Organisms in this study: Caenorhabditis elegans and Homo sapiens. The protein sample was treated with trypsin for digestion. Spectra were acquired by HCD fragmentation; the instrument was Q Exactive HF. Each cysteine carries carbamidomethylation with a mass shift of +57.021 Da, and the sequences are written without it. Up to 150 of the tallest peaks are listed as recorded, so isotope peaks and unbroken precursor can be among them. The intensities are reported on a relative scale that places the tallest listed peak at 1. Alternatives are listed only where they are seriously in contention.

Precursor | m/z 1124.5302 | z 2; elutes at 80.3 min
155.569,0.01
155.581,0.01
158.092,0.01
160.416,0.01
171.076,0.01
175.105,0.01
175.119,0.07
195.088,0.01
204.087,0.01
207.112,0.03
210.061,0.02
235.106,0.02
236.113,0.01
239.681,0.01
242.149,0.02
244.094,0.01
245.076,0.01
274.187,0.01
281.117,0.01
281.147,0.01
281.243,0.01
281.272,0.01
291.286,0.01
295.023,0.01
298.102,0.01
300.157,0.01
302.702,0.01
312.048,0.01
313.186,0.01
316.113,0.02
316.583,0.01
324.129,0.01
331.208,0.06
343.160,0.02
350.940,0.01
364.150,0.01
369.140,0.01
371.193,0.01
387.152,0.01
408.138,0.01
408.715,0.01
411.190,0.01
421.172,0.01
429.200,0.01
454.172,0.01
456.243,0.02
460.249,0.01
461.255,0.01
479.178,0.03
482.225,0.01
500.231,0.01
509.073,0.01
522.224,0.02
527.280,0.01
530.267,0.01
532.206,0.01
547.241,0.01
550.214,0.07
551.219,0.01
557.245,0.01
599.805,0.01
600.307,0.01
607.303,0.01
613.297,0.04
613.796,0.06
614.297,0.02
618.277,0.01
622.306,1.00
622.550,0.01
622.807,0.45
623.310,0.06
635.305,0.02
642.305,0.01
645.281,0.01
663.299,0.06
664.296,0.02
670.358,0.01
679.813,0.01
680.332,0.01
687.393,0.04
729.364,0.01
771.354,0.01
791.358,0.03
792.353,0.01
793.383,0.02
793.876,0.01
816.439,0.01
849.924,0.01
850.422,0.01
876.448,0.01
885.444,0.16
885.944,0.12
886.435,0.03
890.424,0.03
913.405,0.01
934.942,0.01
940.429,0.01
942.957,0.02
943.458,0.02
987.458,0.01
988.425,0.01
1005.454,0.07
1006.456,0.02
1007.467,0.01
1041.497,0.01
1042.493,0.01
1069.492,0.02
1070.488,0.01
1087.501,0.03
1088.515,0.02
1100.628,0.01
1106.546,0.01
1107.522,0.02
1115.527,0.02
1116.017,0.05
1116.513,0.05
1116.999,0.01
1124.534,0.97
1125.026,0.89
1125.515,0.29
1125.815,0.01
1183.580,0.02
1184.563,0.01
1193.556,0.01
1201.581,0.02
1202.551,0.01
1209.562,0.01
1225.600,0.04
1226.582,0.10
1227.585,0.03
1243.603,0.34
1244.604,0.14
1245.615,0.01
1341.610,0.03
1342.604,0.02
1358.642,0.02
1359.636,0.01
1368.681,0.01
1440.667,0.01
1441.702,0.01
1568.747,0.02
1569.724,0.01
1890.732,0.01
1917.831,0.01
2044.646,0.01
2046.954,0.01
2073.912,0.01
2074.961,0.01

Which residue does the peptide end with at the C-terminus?
Residue: arginine (R).

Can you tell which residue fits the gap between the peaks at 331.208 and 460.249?
The difference is 129.041, which corresponds to glutamate (E), residue mass 129.043.

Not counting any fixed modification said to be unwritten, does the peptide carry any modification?
None to report.

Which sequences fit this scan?
1. AYEDALQVDPSNEEAREGVR: 99%

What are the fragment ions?
m/z 158.092: y1-17
m/z 175.119: y1
m/z 207.112: a2
m/z 235.106: b2
m/z 242.149: int LQ
m/z 244.094: int NE
m/z 245.076: int ED
m/z 274.187: y2
m/z 298.102: int EDA-18
m/z 300.157: int DAL
m/z 313.186: int ALQ
m/z 316.113: int EDA
m/z 331.208: y3
m/z 343.160: int QVD
m/z 364.150: b3
m/z 408.138: int YED
m/z 429.200: int EDAL
m/z 456.243: int LQVD
m/z 460.249: y4
m/z 461.255: y4 13C
m/z 479.178: b4
m/z 522.224: a5
m/z 532.206: b5-18
m/z 550.214: b5
m/z 551.219: b5 13C
m/z 613.297: y11-18^2+
m/z 613.796: y11-17^2+
m/z 614.297: y11-17^2+ 13C
m/z 622.306: y11^2+
m/z 622.807: y11^2+ 13C
m/z 623.310: y11^2+ 13C2
m/z 635.305: a6
m/z 645.281: b6-18
m/z 663.299: b6
m/z 664.296: b6 13C
m/z 670.358: y6-17
m/z 679.813: y12^2+
m/z 687.393: y6
m/z 791.358: b7
m/z 793.383: y14^2+
m/z 816.439: y7
m/z 849.924: y15^2+
m/z 850.422: y15^2+ 13C
m/z 885.444: y16^2+
m/z 885.944: y16^2+ 13C
m/z 890.424: b8
m/z 942.957: y17^2+
m/z 943.458: y17^2+ 13C
m/z 988.425: b9-17
m/z 1005.454: b9
m/z 1006.456: b9 13C
m/z 1007.467: b9 13C2
m/z 1115.527: precursor-18^2+
m/z 1116.017: precursor-17^2+
m/z 1116.513: precursor-17^2+ 13C
m/z 1124.534: precursor^2+
m/z 1125.026: precursor^2+ 13C
m/z 1225.600: y11-18
m/z 1226.582: y11-17
m/z 1227.585: y11-17 13C
m/z 1243.603: y11
m/z 1244.604: y11 13C
m/z 1245.615: y11 13C2
m/z 1341.610: y12-17
m/z 1342.604: y12-17 13C
m/z 1358.642: y12
m/z 1359.636: y12 13C
m/z 1440.667: y13-17
m/z 1568.747: y14-17
m/z 1917.831: b17

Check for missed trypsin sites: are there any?
The chain stayed uncut after R16, which makes 1.